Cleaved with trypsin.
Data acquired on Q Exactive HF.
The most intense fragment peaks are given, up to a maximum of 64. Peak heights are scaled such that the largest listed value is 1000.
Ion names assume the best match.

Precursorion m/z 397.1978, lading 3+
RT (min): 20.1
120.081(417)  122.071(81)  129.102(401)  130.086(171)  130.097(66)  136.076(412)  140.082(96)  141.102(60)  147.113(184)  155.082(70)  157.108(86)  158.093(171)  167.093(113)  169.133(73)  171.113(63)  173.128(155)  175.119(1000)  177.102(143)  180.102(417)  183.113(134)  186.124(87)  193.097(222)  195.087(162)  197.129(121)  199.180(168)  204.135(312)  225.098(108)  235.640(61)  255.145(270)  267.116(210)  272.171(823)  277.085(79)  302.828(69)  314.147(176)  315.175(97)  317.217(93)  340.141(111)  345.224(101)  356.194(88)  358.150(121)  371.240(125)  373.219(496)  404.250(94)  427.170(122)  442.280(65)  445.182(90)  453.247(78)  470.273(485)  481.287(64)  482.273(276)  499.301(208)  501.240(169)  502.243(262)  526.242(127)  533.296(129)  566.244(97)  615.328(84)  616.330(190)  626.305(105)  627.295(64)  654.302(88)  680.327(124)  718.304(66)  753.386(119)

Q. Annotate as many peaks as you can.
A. 175.119 = y1; 272.171 = y2; 136.076 = imm(Y); 482.273 = y4-17; 255.145 = y2-17; 193.097 = a2; 499.301 = y4; 158.093 = y1-17; 526.242 = b5-18; 371.240 = y3; 427.170 = b4-18; 358.150 = b3; 340.141 = b3-18; 445.182 = b4; 186.124 = y3^2; 157.108 = y1-18; 481.287 = y4-18

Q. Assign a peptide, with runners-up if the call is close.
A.
1. GYHSVM[Oxidation]QVPR (99%)

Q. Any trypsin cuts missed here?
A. None were missed.

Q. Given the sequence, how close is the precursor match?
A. Compared with the calculated m/z (397.1976), the error amounts to +0.5 ppm.

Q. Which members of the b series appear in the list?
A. b3 and b4.